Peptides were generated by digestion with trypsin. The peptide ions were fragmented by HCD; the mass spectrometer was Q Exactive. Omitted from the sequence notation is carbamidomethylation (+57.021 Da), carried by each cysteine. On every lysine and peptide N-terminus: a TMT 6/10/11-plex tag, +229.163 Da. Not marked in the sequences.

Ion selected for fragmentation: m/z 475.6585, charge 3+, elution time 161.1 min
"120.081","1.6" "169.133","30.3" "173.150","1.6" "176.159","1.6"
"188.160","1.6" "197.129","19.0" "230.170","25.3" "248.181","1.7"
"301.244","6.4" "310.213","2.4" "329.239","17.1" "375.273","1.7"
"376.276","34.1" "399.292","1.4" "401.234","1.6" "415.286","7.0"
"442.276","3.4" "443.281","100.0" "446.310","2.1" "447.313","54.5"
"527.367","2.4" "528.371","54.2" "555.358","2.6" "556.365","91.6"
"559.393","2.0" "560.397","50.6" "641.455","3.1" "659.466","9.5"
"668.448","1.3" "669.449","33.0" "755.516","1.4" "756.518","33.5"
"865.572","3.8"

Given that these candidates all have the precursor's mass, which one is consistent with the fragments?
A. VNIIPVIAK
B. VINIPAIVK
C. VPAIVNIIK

Option A. b and y ions matched in the spectrum: 10 for A, 6 for B and 2 for C.

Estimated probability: 0.99
Peak annotations: 443.281 [b2], 556.365 [b3], 447.313 [y2], 528.371 [a3], 560.397 [y3], 376.276 [y1], 756.518 [y5], 669.449 [b4], 169.133 [internal-PV-CO], 230.170 [intact tag], 197.129 [internal-PV], 329.239 [b1], 659.466 [y4], 415.286 [a2], 301.244 [a1], 865.572 [b6], 641.455 [y4-H2O], 310.213 [internal-IPV]